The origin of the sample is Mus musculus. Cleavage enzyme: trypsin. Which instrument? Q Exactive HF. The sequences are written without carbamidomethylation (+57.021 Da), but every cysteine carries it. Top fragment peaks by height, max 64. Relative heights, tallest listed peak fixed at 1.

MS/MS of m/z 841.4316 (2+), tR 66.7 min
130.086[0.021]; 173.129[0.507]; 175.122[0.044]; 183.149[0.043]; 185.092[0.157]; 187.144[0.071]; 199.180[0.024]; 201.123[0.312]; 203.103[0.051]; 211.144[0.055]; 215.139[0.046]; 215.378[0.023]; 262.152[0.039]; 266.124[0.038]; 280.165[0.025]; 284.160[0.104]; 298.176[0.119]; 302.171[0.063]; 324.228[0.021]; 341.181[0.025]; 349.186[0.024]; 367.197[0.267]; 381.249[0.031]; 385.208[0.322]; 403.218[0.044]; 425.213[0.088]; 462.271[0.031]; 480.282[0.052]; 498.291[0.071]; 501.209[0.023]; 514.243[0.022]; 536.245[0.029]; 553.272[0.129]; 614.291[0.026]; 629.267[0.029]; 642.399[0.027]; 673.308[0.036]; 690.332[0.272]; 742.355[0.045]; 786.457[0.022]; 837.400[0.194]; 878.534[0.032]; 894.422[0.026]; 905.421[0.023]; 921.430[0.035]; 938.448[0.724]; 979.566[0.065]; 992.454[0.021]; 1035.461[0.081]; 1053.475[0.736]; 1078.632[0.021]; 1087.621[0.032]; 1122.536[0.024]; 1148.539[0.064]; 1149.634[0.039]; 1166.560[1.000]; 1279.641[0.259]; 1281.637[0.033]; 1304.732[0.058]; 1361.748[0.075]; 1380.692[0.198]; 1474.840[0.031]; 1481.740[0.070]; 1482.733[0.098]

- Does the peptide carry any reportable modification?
  Nope.

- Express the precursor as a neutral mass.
  1680.849 Da. Working: subtract the proton mass 1.00728 from the m/z, then multiply by 2.

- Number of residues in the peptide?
  The peptide has 14 residues.

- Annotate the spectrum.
  173.129 [a2]; 175.122 [y1]; 185.092 [TT-H2O internal]; 187.144 [IT-CO internal]; 201.123 [b2]; 203.103 [TT internal]; 215.139 [IT internal]; 262.152 [y2]; 266.124 [HQ internal]; 284.160 [b3-H2O]; 302.171 [b3]; 385.208 [b4-H2O]; 403.218 [b4]; 425.213 [y3]; 498.291 [b5-H2O]; 501.209 [DTFH internal]; 514.243 [TFHQ internal]; 536.245 [y4-NH3]; 553.272 [y4]; 673.308 [y5-NH3]; 690.332 [y5]; 837.400 [y6]; 921.430 [y7-NH3]; 938.448 [y7]; 1035.461 [y8-H2O]; 1053.475 [y8]; 1148.539 [y9-H2O]; 1166.560 [y9]; 1279.641 [y10]; 1380.692 [y11]; 1481.740 [y12]; 1482.733 [y12+i]

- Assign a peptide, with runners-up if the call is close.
  1. SITTIIDTFHQYSR (confidence 0.99)

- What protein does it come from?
  Protein S100-A9 (S100a9, P31725), residues 12 to 25.

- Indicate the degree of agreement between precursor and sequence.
  The error is +0.9 ppm, given a calculated m/z of 841.4308.

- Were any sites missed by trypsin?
  Missed sites: 0.